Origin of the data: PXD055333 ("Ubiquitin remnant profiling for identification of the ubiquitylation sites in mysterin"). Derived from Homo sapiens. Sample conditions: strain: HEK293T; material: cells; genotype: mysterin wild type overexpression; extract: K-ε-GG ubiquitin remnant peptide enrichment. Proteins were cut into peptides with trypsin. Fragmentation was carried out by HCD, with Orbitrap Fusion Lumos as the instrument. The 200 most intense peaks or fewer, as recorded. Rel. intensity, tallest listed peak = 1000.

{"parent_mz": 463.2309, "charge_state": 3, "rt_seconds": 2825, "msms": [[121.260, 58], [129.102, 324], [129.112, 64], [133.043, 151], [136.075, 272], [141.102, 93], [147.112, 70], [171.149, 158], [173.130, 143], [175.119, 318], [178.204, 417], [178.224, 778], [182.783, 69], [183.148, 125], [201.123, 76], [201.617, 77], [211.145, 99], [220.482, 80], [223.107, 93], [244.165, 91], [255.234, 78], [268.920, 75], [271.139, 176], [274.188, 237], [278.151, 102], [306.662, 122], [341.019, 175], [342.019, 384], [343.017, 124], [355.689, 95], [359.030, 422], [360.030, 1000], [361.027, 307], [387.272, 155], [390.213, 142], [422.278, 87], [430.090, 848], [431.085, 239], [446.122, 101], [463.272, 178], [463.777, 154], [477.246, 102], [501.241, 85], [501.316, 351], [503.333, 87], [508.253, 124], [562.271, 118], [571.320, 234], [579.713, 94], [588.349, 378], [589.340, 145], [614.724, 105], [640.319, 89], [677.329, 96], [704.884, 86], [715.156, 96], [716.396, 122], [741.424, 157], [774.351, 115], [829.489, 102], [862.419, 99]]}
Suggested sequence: FK(gg)SYC(cam)SNLVR (prob. 99%)
PTMs: a diglycine remnant of ubiquitin on K2 and carbamidomethylation on C5 | Chemical formula: C60H94N18O18S | Theoretical neutral mass: 1386.6714 Da | Precursor mass error: -0.4 ppm | Matched intensity: 21% | Organism: Homo sapiens | Residues whose order the peaks leave open: F1-K2
Ions assigned: 588.35 = y5, 501.32 = y4, 175.12 = y1, 136.08 = Y immonium, 274.19 = y2, 571.32 = y5-17, 387.27 = y3, 133.04 = C(cam) immonium, 390.21 = b2, 477.25 = b3, 640.32 = b4